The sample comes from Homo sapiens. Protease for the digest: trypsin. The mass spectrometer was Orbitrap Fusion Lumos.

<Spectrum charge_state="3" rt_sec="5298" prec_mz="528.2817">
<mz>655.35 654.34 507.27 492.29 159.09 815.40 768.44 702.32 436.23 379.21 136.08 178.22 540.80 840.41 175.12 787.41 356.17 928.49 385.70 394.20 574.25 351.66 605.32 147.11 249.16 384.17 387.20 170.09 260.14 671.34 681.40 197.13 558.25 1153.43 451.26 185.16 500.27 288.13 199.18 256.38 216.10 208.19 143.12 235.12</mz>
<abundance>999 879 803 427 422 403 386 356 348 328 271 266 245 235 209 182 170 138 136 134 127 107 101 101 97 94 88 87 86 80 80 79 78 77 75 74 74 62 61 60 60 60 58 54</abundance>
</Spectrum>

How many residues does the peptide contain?
It contains 13 residues.

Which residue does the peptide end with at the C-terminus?
Arginine [R].

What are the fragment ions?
{"136.08": "imm(Y)", "175.12": "y1+", "216.10": "internal SQ", "351.66": "b6++", "379.21": "y3+", "492.29": "y4+", "574.25": "b5+", "655.35": "y5+", "702.32": "b6+", "768.44": "y6+", "787.41": "a7+", "815.40": "b7+", "928.49": "b8+"}

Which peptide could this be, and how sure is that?
SSQRDQILYLFGR (secure)